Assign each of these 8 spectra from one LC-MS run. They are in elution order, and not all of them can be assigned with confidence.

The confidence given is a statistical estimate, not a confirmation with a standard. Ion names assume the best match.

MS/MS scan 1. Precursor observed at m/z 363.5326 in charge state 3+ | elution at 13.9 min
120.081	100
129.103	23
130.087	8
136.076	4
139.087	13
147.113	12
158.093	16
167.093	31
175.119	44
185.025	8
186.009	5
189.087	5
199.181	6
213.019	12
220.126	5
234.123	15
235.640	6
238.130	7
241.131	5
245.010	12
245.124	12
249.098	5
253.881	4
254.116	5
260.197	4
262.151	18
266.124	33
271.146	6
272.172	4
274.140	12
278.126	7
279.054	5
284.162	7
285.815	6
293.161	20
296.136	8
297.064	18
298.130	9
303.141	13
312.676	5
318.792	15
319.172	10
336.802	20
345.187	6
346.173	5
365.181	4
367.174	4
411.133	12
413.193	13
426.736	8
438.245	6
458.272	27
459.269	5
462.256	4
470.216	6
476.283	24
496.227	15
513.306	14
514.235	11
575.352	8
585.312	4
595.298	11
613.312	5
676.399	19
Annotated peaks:
imm(F)	120.081
y1-NH3	158.093
y1	175.119
TS internal	189.087
y2-NH3	245.124
y2	262.151
y3-H2O	345.187
y3-NH3	346.173
b3	413.193
y4-H2O	458.272
y4	476.283
b4-H2O	496.227
y5	575.352
a5	585.312
b5-H2O	595.298
b5	613.312
y6	676.399
Best match: (cam)-FAHTVITSR
Assignment confidence: low
Close rivals: FAH(cam)TVITSR - very low
Positional isomers that this scan does not fully resolve.

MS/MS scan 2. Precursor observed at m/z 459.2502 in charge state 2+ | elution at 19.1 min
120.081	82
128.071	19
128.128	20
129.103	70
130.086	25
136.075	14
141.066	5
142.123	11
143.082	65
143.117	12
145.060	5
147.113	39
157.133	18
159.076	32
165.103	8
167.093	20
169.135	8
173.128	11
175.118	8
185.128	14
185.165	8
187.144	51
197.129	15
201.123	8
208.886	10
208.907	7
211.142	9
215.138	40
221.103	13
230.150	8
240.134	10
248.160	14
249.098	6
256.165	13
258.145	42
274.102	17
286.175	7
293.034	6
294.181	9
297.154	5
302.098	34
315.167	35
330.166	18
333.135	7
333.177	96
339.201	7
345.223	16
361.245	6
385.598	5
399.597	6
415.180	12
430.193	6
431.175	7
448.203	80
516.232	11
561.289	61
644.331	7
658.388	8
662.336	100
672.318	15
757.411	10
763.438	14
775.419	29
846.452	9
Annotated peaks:
y1-H2O	129.103
y1-NH3	130.086
b2	143.082
y1	147.113
AL-CO internal	157.133
AL internal	185.128
LT-CO internal	187.144
LT-H2O internal	197.129
LT internal	215.138
b3	256.165
DE(cam)-CO internal	274.102
ALT internal	286.175
DE(cam) internal	302.098
y2-H2O	315.167
TID internal	330.166
y2	333.177
b4-H2O	339.201
IDE(cam) internal	415.180
y3-H2O	430.193
y3-NH3	431.175
y3	448.203
TIDE(cam) internal	516.232
y4	561.289
y5-H2O	644.331
y5	662.336
y6-H2O	757.411
y6	775.419
y7	846.452
Best match: AALTIDE(cam)K
Assignment confidence: moderate
Close rivals: none

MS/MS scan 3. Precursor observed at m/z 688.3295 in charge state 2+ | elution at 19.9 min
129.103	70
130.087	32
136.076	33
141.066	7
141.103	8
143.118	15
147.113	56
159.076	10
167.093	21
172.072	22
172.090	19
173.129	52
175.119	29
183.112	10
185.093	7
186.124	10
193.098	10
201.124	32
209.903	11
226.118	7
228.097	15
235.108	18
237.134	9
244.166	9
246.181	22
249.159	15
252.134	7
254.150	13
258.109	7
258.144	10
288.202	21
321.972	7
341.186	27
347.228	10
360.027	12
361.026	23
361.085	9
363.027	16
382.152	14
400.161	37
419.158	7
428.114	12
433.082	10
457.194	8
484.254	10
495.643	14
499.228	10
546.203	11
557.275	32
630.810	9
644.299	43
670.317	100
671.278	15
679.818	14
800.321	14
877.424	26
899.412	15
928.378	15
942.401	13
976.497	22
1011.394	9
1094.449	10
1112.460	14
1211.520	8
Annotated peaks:
y1-H2O	129.103
y1-NH3	130.087
y1	147.113
a2	235.108
y2	246.181
y3	347.228
b3-H2O	382.152
b3	400.161
b4	499.228
y9^2	557.275
y10^2	630.810
b5	671.278
p-NH3^2	679.818
b6	800.321
y7	877.424
b7	928.378
y8	976.497
b9-H2O	1112.460
Best match: DFHVD(cam)EQTTVK
Assignment confidence: moderate
Close rivals: none

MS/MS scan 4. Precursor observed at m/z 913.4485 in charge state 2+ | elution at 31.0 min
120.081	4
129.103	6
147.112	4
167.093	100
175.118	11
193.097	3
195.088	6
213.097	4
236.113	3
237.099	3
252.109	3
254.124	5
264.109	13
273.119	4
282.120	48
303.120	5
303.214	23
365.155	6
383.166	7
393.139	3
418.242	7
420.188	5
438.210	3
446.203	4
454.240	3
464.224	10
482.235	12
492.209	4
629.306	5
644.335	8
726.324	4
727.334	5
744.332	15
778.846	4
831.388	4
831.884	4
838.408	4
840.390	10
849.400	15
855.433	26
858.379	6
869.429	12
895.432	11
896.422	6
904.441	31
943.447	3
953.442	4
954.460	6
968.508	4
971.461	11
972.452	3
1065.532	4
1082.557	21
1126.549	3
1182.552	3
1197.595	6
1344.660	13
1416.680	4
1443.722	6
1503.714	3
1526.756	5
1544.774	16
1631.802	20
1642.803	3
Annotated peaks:
imm(F)	120.081
y1-H2O	129.103
y1	147.112
a1	167.093
a2	254.124
b2-H2O	264.109
b2	282.120
y2	303.214
b3-H2O	365.155
b3	383.166
y3	418.242
a4	454.240
b4-H2O	464.224
b4	482.235
b5	629.306
y5	644.335
b6-H2O	726.324
b6	744.332
b14-H2O^2	831.388
b14-NH3^2	831.884
y7-NH3	838.408
b14^2	840.390
y7	855.433
b7	858.379
p-H2O^2	904.441
b8-H2O	953.442
y8	968.508
b8	971.461
y9-NH3	1065.532
y9	1082.557
b10	1182.552
y10	1197.595
y11	1344.660
y12	1443.722
y13-H2O	1526.756
y13	1544.774
y14	1631.802
Best match: H(cam)STVFDNLPNPEDRK
Assignment confidence: moderate
Close rivals: (cam)-HSTVFDNLPNPEDRK - very low
Positional isomers that this scan does not fully resolve.

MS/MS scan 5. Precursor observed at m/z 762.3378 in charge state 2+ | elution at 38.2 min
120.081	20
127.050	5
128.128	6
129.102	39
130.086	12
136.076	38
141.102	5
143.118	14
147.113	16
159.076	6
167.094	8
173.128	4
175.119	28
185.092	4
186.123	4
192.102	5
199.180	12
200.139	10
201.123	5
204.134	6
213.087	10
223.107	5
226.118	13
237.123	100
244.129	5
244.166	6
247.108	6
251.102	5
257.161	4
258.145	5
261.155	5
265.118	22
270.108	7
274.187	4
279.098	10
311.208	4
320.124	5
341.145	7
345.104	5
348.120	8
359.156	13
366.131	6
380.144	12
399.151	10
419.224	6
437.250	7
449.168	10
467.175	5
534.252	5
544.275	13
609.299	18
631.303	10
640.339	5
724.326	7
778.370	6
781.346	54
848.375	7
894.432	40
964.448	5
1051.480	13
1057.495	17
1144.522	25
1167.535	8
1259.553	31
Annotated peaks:
imm(Y)	136.076
y1	175.119
SY-CO internal	223.107
a2	237.123
b2-H2O	247.108
SY internal	251.102
y2-NH3	257.161
b2	265.118
y2	274.187
YD internal	279.098
GDD(cam) internal	345.104
YDS-H2O internal	348.120
YDS internal	366.131
b3	380.144
y3	437.250
b4-H2O	449.168
b4	467.175
y4	609.299
y5	724.326
y6	781.346
y7	894.432
y8	1057.495
y9	1144.522
y10	1259.553
Best match: TYDSYLGDD(cam)YVR
Assignment confidence: moderate
Close rivals: none

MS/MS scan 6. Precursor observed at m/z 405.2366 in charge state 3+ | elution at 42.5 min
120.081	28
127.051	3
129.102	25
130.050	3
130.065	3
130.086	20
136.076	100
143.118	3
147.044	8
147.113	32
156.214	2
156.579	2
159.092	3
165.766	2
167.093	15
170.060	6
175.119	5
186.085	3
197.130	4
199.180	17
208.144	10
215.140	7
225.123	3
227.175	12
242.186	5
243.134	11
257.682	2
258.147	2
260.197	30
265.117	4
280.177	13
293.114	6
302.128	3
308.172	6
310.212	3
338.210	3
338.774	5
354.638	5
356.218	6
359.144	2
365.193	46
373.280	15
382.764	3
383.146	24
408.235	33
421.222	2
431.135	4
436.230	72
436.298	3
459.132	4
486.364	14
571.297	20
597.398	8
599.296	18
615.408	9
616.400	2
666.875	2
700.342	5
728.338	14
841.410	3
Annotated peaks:
y1-H2O	129.102
y1-NH3	130.086
imm(Y)	136.076
y1	147.113
a1	167.093
LL-CO internal	199.180
EL-CO internal	215.140
EL-H2O internal	225.123
LL internal	227.175
y2-H2O	242.186
EL internal	243.134
y2	260.197
YE-CO internal	265.117
a2	280.177
YE internal	293.114
b2	308.172
ELL-H2O internal	338.210
ELL internal	356.218
b3	365.193
y3	373.280
a4	408.235
b4	436.230
y4	486.364
a5	571.297
y5-H2O	597.398
b5	599.296
y5	615.408
a6	700.342
b6	728.338
Best match: (cam)-HLGAYELLLK
Assignment confidence: low
Close rivals: H(cam)LGAYELLLK - very low
Positional isomers that this scan does not fully resolve.

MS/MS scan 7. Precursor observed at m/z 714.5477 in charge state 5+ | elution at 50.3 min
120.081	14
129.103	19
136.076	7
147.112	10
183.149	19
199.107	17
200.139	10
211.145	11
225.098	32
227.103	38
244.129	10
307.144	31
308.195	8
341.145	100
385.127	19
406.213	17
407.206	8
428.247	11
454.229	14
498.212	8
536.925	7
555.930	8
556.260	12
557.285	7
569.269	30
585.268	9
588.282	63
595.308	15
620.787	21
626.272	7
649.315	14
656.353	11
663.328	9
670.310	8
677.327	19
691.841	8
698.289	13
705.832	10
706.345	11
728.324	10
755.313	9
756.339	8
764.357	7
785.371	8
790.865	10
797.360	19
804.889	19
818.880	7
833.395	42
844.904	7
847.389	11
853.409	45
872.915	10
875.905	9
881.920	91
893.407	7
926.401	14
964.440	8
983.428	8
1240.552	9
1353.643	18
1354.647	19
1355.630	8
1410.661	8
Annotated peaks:
imm(F)	120.081
y1-H2O	129.103
y1	147.112
IP-CO internal	183.149
PE-CO internal	199.107
IP internal	211.145
b2	225.098
PE internal	227.103
KD internal	244.129
y2	307.144
LPP internal	308.195
PEN internal	341.145
b3	385.127
y3	406.213
KDAI internal	428.247
IPEN internal	454.229
b4	498.212
y14^3	555.930
y9^2	556.260
b10^2	585.268
y15^3	588.282
b11^2	620.787
b12^2	677.327
b6	698.289
y12^2	728.324
y6	764.357
b7	797.360
y14^2	833.395
b15^2	847.389
y15-H2O^2	872.915
y15^2	881.920
y7	893.407
b8	926.401
y8	964.440
b11	1240.552
b12	1353.643
b12+i	1354.647
Best match: SHC(cam)IAEVEKDAIPENLPPLTAD(cam)FAEDKDVC(cam)K
Assignment confidence: low
Close rivals: SHC(cam)IAEVEKDAIPE(cam)NLPPLTADFAEDKDVC(cam)K - very low
Positional isomers that this scan does not fully resolve.

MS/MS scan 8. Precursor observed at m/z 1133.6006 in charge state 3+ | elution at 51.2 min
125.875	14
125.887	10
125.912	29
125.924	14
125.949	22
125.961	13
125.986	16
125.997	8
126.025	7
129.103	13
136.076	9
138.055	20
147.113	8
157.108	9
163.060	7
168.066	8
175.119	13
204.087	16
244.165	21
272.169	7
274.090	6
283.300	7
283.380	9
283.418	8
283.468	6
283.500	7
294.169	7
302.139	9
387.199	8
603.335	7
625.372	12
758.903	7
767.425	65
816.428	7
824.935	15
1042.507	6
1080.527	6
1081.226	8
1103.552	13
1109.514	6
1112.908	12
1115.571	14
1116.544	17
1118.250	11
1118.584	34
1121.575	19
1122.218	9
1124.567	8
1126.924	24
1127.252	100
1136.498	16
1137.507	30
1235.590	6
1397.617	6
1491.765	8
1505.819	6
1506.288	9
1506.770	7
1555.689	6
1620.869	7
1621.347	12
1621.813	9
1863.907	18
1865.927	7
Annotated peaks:
imm(Y)	136.076
y1-H2O	157.108
y1	175.119
y2	272.169
b3	387.199
y9^2	603.335
y5	625.372
y12-NH3^2	758.903
y12^2	767.425
y13-NH3^2	816.428
y13^2	824.935
p-H2O^3	1126.924
p-NH3^3	1127.252
b13	1491.765
y25^2	1505.819
b16	1863.907
Best match: RTEVLTSLYEEAVKEDNTIHWTRPQKPR selected as M+2
Assignment confidence: high
Close rivals: none
PTMs: none
Elemental formula: C149H238N44O47

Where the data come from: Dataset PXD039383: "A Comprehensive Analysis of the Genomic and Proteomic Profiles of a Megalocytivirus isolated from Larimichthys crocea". Sample from Megalocytivirus sp. Conditions of this sample: strain: FD201807; material: supernatant of virus-infected cells; genome: OQ475017. Digestion protease: trypsin. Peptides were fragmented with HCD and the spectra were recorded on Q Exactive HF.